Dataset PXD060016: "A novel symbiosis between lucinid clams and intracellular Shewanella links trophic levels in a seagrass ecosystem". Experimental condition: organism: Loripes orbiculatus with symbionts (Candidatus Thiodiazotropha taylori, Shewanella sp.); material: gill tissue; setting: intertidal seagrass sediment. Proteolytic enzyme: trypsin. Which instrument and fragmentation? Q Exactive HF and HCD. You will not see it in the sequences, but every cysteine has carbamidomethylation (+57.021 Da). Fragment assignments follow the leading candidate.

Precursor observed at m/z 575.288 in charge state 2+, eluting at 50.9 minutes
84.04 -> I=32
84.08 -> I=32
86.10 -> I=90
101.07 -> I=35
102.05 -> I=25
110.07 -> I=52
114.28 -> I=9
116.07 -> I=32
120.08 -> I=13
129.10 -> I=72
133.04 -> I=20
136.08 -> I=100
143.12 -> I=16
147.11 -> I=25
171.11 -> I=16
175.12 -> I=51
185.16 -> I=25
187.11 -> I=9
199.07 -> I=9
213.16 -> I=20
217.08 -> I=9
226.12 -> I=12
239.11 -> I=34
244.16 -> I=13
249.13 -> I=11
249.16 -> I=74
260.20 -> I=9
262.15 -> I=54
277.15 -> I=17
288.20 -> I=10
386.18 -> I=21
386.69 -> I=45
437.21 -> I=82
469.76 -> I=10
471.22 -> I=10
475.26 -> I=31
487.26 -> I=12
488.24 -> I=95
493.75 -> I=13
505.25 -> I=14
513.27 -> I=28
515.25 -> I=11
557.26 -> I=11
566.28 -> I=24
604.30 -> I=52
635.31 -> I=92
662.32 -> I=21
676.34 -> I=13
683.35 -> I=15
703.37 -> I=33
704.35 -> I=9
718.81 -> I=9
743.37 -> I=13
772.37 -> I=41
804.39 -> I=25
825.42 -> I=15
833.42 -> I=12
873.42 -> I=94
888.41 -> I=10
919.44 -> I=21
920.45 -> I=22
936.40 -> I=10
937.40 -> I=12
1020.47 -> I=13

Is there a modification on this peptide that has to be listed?
No, none.

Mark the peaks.
84.04,immonium E-H2O
86.10,immonium L/I
102.05,immonium E
110.07,immonium H
120.08,immonium F
136.08,immonium Y
175.12,y1
199.07,internal ES-H2O
217.08,internal ES
239.11,internal TH
249.13,b4-H2O(2+)
249.16,a2
262.15,y2
277.15,b2
386.18,internal THF
386.69,y6(2+)
437.21,y7(2+)
471.22,y4-NH3
487.26,a4
488.24,y4
493.75,y8(2+)
515.25,b4
566.28,p-H2O(2+)
635.31,y5
662.32,b5
772.37,y6
873.42,y7
888.41,b7

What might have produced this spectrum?
YITHFPESR
Reliability: almost certain, 99%

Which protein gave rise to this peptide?
Phosphoenolpyruvate carboxykinase [GTP] (JAZ07_04735, A0A9E4N2S0, Candidatus Thiodiazotropha), residues 203 to 211.

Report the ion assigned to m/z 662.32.
Assignment for m/z 662.32: b5, i.e. the first 5 residues (YITHF), charge 1+.

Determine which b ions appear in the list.
b2, b4, b5 and b7.